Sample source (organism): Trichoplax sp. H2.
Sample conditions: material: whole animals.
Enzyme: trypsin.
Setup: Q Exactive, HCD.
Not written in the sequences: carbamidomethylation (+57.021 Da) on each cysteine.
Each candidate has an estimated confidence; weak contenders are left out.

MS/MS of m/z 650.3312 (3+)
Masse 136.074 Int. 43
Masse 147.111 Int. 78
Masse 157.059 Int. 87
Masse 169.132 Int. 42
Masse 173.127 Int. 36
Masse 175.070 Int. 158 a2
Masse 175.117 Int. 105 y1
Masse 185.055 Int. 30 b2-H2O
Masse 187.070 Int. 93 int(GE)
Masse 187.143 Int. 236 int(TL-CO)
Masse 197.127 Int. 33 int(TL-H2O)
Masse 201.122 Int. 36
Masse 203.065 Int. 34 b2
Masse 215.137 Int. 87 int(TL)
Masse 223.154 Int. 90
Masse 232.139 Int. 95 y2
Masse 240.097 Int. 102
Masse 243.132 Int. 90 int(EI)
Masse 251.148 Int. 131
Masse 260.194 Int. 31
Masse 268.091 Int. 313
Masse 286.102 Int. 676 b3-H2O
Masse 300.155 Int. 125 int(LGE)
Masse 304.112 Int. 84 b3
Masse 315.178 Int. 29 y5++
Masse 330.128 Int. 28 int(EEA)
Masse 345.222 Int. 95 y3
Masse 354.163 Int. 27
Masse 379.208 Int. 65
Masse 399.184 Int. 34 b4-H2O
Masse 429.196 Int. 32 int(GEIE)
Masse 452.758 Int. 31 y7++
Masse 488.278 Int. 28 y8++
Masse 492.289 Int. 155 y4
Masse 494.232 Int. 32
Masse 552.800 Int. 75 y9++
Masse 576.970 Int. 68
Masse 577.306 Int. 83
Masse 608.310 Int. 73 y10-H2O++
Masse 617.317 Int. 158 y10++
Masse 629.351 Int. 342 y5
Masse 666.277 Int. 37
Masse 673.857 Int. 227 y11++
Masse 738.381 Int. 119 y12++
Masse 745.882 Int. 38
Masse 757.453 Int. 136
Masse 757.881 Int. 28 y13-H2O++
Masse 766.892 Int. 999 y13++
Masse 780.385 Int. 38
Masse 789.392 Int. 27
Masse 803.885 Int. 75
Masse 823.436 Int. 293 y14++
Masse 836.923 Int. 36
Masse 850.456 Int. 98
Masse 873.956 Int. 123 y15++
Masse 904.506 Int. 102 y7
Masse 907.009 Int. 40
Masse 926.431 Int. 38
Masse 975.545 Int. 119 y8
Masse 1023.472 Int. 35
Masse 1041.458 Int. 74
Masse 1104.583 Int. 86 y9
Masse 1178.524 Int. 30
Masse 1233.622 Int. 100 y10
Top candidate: DSTLGEIEEAFKHFLGR
Certainty: confident
Mods: none; Chemical formula: C87H133N23O28; Monoisotopic mass: 1947.9690 Da; Error: +1.4 ppm; Matched intensity: 72%; Cleavages seen: 14 of 16; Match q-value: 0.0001; Protein: V-type proton ATPase subunit F (TRIADDRAFT_37267, B3RMB4)
Another precursor seems to contribute: GSSIIAMLHDFLGDDGFR (3+), giving 379.208 [y3], 494.232 [y4], 666.277 [y6], 926.431 [y8], 1041.458 [y9]